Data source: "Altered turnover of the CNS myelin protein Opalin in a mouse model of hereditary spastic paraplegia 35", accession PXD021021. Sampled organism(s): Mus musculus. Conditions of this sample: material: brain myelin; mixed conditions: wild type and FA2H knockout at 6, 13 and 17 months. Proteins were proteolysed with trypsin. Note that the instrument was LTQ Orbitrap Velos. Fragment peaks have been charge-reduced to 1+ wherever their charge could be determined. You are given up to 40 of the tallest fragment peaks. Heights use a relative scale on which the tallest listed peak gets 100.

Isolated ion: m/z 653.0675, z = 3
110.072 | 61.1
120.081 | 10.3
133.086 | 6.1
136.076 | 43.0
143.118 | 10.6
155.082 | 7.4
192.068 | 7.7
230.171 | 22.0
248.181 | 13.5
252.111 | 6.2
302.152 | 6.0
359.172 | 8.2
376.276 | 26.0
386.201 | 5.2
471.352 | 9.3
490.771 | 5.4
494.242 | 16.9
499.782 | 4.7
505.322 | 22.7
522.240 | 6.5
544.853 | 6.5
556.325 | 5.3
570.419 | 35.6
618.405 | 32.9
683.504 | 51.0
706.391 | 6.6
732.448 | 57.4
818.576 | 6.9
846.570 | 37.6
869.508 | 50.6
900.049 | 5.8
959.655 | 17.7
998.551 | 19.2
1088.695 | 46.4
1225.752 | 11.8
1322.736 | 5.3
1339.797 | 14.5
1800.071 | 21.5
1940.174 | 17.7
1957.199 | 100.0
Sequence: (+229.16)-KLVLYLEHNLEK(+229.16)
Posterior probability: 55%
Alternative assignments: K(+229.16)LVLYLEHNLEK(+229.16) (40%)
Too few site-determining ions to place the modification firmly.
Protein's organism: Mus musculus; Observed mass: 1956.181 Da
Annotation, taking the likeliest candidate: prec (1957.199); immonium H (110.072); y4 (732.448); b4 (683.504); y5 (869.508); b7 (1088.695); immonium Y (136.076); b5 (846.570); b3 (570.419); y3 (618.405); y1 (376.276); y2 (505.322); tag ion (230.171); y6 (998.551); b6 (959.655); b9 (1339.797); b8 (1225.752); b2 (471.352); a5 (818.576); b7²⁺ (544.853); int HN (252.111); y6-H2O²⁺ (490.771); y7²⁺ (556.325); y6²⁺ (499.782)